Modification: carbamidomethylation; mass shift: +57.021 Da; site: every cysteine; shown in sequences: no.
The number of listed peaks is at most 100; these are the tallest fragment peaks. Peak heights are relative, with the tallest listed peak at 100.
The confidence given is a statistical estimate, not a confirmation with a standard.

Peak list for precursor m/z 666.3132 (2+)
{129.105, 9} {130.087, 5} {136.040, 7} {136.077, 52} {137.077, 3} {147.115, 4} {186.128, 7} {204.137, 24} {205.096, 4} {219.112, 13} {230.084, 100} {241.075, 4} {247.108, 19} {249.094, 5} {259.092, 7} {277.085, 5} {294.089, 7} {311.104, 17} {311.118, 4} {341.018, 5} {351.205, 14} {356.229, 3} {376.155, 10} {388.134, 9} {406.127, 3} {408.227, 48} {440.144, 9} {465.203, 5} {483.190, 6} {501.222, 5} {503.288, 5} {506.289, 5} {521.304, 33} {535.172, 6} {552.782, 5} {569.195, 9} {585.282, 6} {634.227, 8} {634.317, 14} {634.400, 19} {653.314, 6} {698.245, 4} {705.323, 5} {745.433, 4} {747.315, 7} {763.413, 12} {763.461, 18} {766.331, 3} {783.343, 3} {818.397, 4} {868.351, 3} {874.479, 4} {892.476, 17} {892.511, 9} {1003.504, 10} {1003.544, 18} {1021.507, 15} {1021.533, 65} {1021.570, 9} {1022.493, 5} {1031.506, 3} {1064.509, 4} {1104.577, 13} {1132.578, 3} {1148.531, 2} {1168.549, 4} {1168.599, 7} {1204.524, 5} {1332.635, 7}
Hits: {"YM[Oxidation]EEEILGFGK": "99%"}
PTMs: oxidation on M2; Precursor mass error: +0.3 ppm; Intensity explained: 45%; Bonds covered: 10 of 10; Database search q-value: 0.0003; Order not fixed by the main ion series: none
Fragment ions:
130.087	y_1-NH3
136.077	imm. Y
147.115	y_1
204.137	y_2
247.108	b_2-CH4SO
311.104	b_2
351.205	y_3
376.155	b_3-CH4SO
388.134	EEE internal
406.127	M[Oxidation]EE internal
408.227	y_4
440.144	b_3
501.222	EEEI internal
521.304	y_5
535.172	M[Oxidation]EEE internal
569.195	b_4
634.317	precursor-CH4SO++
634.400	y_6
698.245	b_5
745.433	y_7-H2O
874.479	y_8-H2O
892.476	y_8
1003.504	y_9-H2O
1021.507	y_9
1168.549	y_10

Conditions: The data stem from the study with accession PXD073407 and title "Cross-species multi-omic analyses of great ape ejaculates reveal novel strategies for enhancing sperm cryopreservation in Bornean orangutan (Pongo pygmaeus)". Species listed for the study: Pan troglodytes and Pongo pygmaeus. The sample: material: sperm cells. Protease: trypsin. Instrument = Orbitrap Fusion.